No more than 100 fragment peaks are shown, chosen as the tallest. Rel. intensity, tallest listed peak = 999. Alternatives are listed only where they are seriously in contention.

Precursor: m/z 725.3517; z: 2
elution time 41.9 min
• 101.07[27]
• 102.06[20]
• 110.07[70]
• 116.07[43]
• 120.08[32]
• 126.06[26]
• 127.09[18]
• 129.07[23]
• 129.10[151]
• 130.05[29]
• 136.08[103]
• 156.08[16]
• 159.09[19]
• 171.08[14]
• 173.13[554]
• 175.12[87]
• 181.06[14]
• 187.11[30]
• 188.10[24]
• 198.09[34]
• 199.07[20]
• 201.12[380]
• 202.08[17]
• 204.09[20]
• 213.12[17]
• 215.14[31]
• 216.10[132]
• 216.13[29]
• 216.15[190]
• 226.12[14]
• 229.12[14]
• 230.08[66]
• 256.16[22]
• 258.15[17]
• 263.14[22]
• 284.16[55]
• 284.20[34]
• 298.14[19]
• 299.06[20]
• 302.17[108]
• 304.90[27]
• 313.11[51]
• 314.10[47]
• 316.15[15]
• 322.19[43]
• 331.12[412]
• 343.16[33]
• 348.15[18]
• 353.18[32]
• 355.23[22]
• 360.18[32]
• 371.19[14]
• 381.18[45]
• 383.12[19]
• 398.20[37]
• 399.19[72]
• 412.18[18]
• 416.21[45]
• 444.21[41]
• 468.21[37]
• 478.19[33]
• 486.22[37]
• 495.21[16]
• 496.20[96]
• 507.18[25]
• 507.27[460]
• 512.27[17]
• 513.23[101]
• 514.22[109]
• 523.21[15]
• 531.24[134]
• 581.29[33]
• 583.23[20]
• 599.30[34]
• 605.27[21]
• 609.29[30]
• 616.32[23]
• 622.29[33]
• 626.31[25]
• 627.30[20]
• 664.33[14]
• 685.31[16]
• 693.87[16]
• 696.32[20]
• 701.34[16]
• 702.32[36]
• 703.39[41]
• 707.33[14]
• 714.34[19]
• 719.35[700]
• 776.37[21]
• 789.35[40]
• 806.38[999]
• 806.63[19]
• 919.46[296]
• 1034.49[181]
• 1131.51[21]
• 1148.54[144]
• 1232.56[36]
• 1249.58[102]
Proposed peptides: {"SLTNDISPDGQFR": "99%"}
Precursor mass error: -0.5 ppm
Intensity explained: 76%
Bonds covered: 10 of 12
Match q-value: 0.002
Peak identities: 101.07 Q immonium, 120.08 F immonium, 173.13 a2, 175.12 y1, 188.10 internal TN-28, 198.09 internal TN-18, 201.12 b2, 202.08 internal ND-28, 215.14 internal LT, 216.10 internal TN, 229.12 internal DI, 230.08 internal ND, 284.16 b3-18, 298.14 internal DIS-18, 302.17 b3, 313.11 internal TND-18, 316.15 internal DIS, 322.19 y2, 331.12 internal TND, 343.16 internal NDI, 360.18 y6^2+, 398.20 b4-18, 399.19 b4-17, 416.21 b4, 444.21 internal LTND, 507.27 y4, 513.23 b5-18, 514.22 b5-17, 531.24 b5, 605.27 y5-17, 622.29 y5, 626.31 b6-18, 627.30 b6-17, 701.34 y6-18, 702.32 y6-17, 719.35 y6, 789.35 y7-17, 806.38 y7, 919.46 y8, 1034.49 y9, 1131.51 y10-17, 1148.54 y10, 1232.56 y11-17, 1249.58 y11

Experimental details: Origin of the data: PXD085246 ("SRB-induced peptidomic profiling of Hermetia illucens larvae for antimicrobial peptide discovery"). Sample source (organism): Hermetia illucens. Sample details: material: whole larvae; time: fifth-instar larvae, 24 h after challenge; treatment: untreated control; extract: 8 M urea lysate, ultrafiltration filtrate (peptides). Prep note: protease digestion skipped. Recorded with HCD fragmentation (instrument: Q Exactive HF-X).